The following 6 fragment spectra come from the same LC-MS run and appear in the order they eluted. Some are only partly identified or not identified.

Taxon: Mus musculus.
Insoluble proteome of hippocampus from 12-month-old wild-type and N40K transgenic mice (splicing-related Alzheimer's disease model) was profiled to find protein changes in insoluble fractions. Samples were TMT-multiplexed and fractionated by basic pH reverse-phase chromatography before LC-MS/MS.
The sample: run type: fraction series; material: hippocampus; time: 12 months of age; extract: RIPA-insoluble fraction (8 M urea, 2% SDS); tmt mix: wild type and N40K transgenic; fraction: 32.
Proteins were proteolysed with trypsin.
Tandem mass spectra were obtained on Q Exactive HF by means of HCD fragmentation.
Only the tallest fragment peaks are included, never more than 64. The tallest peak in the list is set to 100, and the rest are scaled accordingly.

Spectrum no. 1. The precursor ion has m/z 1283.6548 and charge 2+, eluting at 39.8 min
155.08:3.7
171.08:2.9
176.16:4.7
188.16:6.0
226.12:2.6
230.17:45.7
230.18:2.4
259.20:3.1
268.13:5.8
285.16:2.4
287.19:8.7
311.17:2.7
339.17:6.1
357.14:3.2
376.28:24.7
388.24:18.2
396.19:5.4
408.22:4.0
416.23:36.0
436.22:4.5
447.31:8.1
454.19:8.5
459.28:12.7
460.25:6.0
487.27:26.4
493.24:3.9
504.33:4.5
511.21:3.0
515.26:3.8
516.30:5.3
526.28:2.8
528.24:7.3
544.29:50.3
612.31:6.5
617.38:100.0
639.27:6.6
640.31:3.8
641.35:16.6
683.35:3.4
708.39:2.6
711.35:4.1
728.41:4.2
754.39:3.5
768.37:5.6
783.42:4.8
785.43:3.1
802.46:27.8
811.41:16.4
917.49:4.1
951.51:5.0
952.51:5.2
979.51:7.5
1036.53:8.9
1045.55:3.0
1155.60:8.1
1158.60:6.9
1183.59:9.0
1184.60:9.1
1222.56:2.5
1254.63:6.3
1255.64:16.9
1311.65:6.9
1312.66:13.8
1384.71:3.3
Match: [TMT6plex]-GEAGPP[Oxidation]GPAGFAGPP[Oxidation]GADGQP[Oxidation]GAK[TMT6plex]
Certainty: probable
Elemental formula: C106[13C]8H174N28[15N]2O37
Monoisotopic mass: 2565.2865 Da
Backbone bonds with an ion: 20 of 23
Protein's organism: Mus musculus
Fragment ions:
155.08 → int(GP)
171.08 → int(P[Oxidation]G)
226.12 → int(AGP)
230.17 → cleaved tag
259.20 → a(1)
268.13 → int(GPP[Oxidation])
287.19 → b(1)
339.17 → int(AGPP[Oxidation])
357.14 → int(P[Oxidation]GAD)
376.28 → y(1)
388.24 → a(2)
396.19 → int(P[Oxidation]GPAG)
416.23 → b(2)
436.22 → int(PP[Oxidation]GPA)
447.31 → y(2)
454.19 → int(PP[Oxidation]GAD)
459.28 → a(3)
487.27 → b(3)
493.24 → int(PP[Oxidation]GPAG)
504.33 → y(3)
511.21 → int(PP[Oxidation]GADG)
516.30 → a(4)
526.28 → b(4)-18
544.29 → b(4)
617.38 → y(4)
641.35 → b(5)
683.35 → y(13)-18^2
728.41 → y(5)-17
754.39 → b(6)
783.42 → a(7)
785.43 → y(6)-17
802.46 → y(6)
811.41 → b(7)
917.49 → y(7)
951.51 → a(9)
952.51 → a(9) isotope
979.51 → b(9)
1036.53 → b(10)
1045.55 → y(9)
1155.60 → a(11)
1158.60 → y(10)
1183.59 → b(11)
1184.60 → b(11) isotope
1254.63 → b(12)
1255.64 → y(11)
1311.65 → b(13)
1312.66 → y(12)

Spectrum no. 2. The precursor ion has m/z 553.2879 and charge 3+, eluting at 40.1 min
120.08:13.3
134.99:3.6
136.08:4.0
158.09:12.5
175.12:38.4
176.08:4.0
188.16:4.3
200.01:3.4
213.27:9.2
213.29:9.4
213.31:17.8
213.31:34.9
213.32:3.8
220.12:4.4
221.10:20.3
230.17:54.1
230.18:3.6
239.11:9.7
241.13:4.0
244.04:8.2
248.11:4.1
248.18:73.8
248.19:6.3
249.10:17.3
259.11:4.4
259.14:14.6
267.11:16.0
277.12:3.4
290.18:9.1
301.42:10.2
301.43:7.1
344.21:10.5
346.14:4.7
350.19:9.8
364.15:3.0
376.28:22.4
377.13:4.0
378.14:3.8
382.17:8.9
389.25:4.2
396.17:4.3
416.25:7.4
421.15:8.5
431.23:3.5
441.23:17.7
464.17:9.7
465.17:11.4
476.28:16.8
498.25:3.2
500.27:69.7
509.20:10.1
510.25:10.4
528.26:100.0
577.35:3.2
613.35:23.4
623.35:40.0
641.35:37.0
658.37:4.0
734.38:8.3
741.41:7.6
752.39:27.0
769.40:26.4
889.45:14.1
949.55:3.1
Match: [TMT6plex]-D[Dehydrated]NSIQHEFSLTR
Certainty: probable
Elemental formula: C69[13C]4H113N20[15N]O23
Monoisotopic mass: 1656.8423 Da
Backbone bonds with an ion: 9 of 11
Protein's organism: Mus musculus
Fragment ions:
120.08 → imm. F
158.09 → y(1)-17
175.12 → y(1)
230.17 → cleaved tag
239.11 → int(HE-28)
249.10 → int(HE-18)
259.11 → int(EF-18)
259.14 → y(2)-17
267.11 → int(HE)
277.12 → int(EF)
346.14 → int(EFS-18)
364.15 → int(EFS)
389.25 → y(3)
441.23 → b(2)
476.28 → y(4)
500.27 → a(3)
510.25 → b(3)-18
528.26 → b(3)
613.35 → a(4)
623.35 → y(5)
641.35 → b(4)
734.38 → y(6)-18
741.41 → a(5)
752.39 → y(6)
769.40 → b(5)
889.45 → y(7)

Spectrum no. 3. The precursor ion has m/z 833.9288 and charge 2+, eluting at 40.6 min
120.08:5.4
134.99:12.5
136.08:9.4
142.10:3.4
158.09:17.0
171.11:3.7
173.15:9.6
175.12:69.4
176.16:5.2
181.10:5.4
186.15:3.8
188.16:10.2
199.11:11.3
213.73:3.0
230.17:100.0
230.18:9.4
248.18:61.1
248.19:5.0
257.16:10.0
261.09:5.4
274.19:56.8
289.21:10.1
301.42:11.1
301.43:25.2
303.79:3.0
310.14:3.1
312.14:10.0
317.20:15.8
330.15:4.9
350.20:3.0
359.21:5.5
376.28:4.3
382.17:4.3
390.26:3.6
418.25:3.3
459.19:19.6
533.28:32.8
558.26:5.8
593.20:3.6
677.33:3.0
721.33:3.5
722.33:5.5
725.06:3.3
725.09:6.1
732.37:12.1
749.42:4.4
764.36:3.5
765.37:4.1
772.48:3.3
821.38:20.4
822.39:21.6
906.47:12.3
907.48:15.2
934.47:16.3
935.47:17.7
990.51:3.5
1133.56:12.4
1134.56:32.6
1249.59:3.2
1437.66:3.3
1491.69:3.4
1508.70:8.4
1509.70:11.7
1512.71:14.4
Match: [TMT6plex]-STDGSSGLPTMEVR isolated at M+1
Certainty: probable
Elemental formula: C65[13C]4H117N18[15N]O26S
Monoisotopic mass: 1664.8242 Da
Backbone bonds with an ion: 9 of 13
Protein's organism: Mus musculus
Fragment ions:
158.09 → y(1)-17
175.12 → y(1)
230.17 → cleaved tag
257.16 → y(2)-17
274.19 → y(2)
289.21 → a(1)
312.14 → int(PTM-18)
317.20 → b(1)
330.15 → int(PTM)
390.26 → a(2)
418.25 → b(2)
459.19 → int(PTME)
533.28 → b(3)
558.26 → int(PTMEV)
677.33 → b(5)
732.37 → y(6)
764.36 → b(6)
765.37 → b(6) isotope
821.38 → b(7)
822.39 → b(7) isotope
906.47 → a(8)
907.48 → a(8) isotope
934.47 → b(8)
935.47 → b(8) isotope
1133.56 → y(11)
1134.56 → y(11) isotope

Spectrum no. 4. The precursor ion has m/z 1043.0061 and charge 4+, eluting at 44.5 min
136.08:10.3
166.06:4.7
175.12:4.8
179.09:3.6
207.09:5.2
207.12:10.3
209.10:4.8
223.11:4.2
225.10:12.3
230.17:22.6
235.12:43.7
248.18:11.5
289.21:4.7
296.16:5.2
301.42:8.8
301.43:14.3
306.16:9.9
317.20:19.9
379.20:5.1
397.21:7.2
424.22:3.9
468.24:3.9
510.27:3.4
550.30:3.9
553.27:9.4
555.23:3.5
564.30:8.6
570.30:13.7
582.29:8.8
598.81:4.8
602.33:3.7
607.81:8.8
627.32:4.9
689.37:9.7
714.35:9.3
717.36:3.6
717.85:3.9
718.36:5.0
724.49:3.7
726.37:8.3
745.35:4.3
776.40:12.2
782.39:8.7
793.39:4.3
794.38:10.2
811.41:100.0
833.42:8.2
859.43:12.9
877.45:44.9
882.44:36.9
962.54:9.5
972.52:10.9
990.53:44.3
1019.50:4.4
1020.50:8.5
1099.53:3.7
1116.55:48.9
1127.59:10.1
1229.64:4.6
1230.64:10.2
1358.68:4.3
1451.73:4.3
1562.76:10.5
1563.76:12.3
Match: [TMT6plex]-SPSTSSTIHSYGQPPTTANYGSQTEELPHAPSGPPGSGR isolated at M+2
Certainty: probable
Elemental formula: C175[13C]4H273N50[15N]O64
Monoisotopic mass: 4165.9780 Da
Backbone bonds with an ion: 20 of 38
Protein's organism: Mus musculus
Fragment ions:
136.08 → imm. Y
175.12 → y(1)
207.09 → int(HS-18)
207.12 → int(PH-28)
209.10 → int(HA)
225.10 → int(HS)
230.17 → cleaved tag
235.12 → int(PH)
289.21 → a(1)
296.16 → int(PPT)
306.16 → int(PHA)
317.20 → b(1)
397.21 → int(PPTT)
424.22 → int(QPPT)
468.24 → int(PPTTA)
553.27 → y(6)-17
564.30 → b(9)^2
570.30 → y(6)
582.29 → int(PPTTAN)
598.81 → b(10)-18^2
602.33 → b(4)
607.81 → b(10)^2
627.32 → y(7)
689.37 → b(5)
714.35 → y(8)
717.85 → b(12)^2
718.36 → b(12)^2 isotope
776.40 → b(6)
793.39 → y(9)-18
794.38 → y(9)-17
811.41 → y(9)
859.43 → b(7)-18
877.45 → b(7)
882.44 → y(10)
962.54 → a(8)
972.52 → b(8)-18
990.53 → b(8)
1019.50 → y(11)
1020.50 → y(11) isotope
1099.53 → y(12)-17
1116.55 → y(12)
1127.59 → b(9)
1229.64 → y(13)
1230.64 → y(13) isotope
1358.68 → y(14)
1562.76 → b(13)
1563.76 → b(13) isotope

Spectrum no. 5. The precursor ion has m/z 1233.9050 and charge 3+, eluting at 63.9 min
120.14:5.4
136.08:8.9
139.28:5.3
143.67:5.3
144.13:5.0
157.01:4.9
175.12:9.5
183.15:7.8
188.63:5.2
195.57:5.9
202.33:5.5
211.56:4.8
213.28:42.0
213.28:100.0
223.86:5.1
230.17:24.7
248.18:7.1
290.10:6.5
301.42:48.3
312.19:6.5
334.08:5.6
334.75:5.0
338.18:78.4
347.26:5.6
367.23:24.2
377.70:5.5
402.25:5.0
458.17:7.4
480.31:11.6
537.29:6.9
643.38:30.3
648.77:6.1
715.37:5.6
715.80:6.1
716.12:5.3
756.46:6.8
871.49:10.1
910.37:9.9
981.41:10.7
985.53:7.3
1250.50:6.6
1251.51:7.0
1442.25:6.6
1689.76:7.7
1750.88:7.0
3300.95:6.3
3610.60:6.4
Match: [TMT6plex]-HLYIDNSYSSDELNQPLTQPGDAPC[Carbamidomethyl]EADYR isolated at M+2
Certainty: likely
Lower-ranked matches: [TMT6plex]-HLYIDNSYSSDELN[Deamidated]QPLTQPGDAPC[Carbamidomethyl]EADYR isolated at M+1 (unlikely)
Deamidation and a 13C precursor both add about 1 Da.
Protein's organism: Mus musculus
Fragment ions (best match):
136.08 → imm. Y
175.12 → y(1)
230.17 → cleaved tag
290.10 → int(SSD)
312.19 → int(PLT)
338.18 → y(2)
367.23 → b(1)
458.17 → int(APC[Carbamidomethyl]E)
480.31 → b(2)
643.38 → b(3)
756.46 → b(4)
871.49 → b(5)
910.37 → y(7)
981.41 → y(8)
985.53 → b(6)
1250.50 → y(11)
1251.51 → y(11) isotope
1689.76 → y(15)

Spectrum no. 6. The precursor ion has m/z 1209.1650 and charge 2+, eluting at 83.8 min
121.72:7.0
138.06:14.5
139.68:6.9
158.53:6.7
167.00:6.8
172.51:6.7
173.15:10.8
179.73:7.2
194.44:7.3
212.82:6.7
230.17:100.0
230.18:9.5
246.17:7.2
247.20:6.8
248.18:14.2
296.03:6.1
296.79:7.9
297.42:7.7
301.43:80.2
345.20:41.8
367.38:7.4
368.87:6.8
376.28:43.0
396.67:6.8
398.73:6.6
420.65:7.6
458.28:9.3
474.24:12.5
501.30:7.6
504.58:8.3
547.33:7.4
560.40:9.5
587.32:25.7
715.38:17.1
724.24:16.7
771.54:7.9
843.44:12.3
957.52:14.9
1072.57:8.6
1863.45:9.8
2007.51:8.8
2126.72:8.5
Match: [TMT6plex]-DLEQQLTDGQIAANEALK[TMT6plex] isolated at M+2
Certainty: probable
Elemental formula: C98[13C]8H177N25[15N]2O36
Monoisotopic mass: 2414.3059 Da
Backbone bonds with an ion: 7 of 17
Protein's organism: Mus musculus
Fragment ions:
230.17 → cleaved tag
345.20 → b(1)
376.28 → y(1)
458.28 → b(2)
560.40 → y(3)
587.32 → b(3)
715.38 → b(4)
843.44 → b(5)